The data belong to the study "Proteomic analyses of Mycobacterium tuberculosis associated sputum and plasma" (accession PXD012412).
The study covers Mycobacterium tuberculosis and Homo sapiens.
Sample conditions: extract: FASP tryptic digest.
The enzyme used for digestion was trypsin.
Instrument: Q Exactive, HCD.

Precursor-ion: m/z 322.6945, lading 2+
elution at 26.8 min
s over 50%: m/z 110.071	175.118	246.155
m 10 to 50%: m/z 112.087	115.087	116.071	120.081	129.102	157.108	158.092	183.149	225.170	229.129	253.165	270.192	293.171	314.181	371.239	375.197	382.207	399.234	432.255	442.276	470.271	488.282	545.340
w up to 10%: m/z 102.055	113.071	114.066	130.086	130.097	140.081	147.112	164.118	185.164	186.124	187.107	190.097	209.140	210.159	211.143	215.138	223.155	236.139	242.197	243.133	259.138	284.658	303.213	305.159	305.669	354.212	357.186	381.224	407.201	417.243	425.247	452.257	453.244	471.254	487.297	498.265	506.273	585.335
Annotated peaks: nothing assigned
Candidate sequences: no confident match